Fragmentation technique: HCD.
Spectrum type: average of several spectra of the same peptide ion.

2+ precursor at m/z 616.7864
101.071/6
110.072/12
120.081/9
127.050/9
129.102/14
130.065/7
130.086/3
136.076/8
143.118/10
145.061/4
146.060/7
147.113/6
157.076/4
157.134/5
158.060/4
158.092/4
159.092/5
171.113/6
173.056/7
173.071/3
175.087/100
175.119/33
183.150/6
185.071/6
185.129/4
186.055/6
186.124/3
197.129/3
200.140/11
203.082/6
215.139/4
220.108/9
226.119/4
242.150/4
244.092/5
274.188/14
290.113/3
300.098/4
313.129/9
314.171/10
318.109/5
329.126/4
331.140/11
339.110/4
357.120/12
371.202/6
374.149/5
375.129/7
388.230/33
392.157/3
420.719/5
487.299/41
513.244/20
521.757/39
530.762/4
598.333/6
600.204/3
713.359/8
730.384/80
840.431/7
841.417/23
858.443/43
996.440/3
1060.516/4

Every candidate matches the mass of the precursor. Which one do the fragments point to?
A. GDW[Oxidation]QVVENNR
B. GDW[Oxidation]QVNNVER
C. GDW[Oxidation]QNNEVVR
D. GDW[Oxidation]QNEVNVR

Candidate D.

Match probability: 0.99
Interpreted peaks: {"175.119": "y1", "274.188": "y2", "388.230": "y3", "487.299": "y4", "730.384": "y6", "858.443": "y7", "1060.516": "y8", "530.762": "y8^2", "173.056": "b2", "375.129": "b3", "158.092": "y1-NH3", "371.202": "y3-NH3", "598.333": "y5-H2O", "713.359": "y6-NH3", "840.431": "y7-H2O", "841.417": "y7-NH3", "420.719": "y7-H2O^2", "521.757": "y8-H2O^2", "357.120": "b3-H2O", "600.204": "b5-NH3", "145.061": "a2", "244.092": "int. NE", "290.113": "int. DW[Oxidation]-CO", "318.109": "int. DW[Oxidation]", "331.140": "int. W[Oxidation]Q", "101.071": "immonium Q", "159.092": "immonium W"}